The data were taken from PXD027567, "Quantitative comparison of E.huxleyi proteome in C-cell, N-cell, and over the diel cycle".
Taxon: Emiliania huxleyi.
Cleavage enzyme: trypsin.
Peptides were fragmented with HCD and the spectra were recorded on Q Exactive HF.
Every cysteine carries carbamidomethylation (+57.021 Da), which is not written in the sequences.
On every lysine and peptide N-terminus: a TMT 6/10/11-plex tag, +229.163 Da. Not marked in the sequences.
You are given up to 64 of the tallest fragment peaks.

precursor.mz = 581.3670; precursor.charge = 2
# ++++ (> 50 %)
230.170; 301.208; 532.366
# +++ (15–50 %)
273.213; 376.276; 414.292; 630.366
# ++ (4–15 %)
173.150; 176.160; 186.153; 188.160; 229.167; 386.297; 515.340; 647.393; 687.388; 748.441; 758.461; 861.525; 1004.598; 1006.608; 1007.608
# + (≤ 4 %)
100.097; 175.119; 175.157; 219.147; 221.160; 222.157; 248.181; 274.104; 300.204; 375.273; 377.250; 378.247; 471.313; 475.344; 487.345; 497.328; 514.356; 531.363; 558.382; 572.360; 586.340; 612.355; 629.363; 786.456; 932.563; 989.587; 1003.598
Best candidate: ALTDGVK (confidence 99%)
Precursor error: +2.0 ppm
Residues whose order the peaks leave open: none
Annotation: 230.170: whole tag | 273.213: a1 | 274.104: int. TDG | 301.208: b1 | 376.276: y1 | 386.297: a2 | 414.292: b2 | 475.344: y2 | 487.345: a3 | 497.328: b3-H2O | 514.356: y3-H2O | 515.340: b3 | 532.366: y3 | 572.360: prec-H2O(2+) | 612.355: b4-H2O | 630.366: b4 | 647.393: y4 | 687.388: b5 | 748.441: y5 | 758.461: a6 | 786.456: b6 | 861.525: y6